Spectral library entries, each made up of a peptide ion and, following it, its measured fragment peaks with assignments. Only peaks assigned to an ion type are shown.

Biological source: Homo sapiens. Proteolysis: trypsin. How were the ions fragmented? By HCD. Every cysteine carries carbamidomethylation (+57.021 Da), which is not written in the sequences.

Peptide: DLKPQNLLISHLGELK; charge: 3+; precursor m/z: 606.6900
* 110.072|13 <imm(H)>
* 129.102|100 <y1-H2O>
* 130.086|14 <y1-NH3>
* 147.113|22 <y1>
* 201.123|21 <a2>
* 260.196|23 <y2>
* 446.261|19 <y4>
* 530.649|12 <y14^3>
* 722.421|12 <y13-H2O^2>
* 731.423|52 <y13^2>
* 731.926|53 <y13^2+i>
* 783.434|30 <y7>
* 809.450|17 <b7>
* 896.521|36 <y8>
* 922.538|15 <b8>
* 1009.602|19 <y9>
Chance of being right: 99%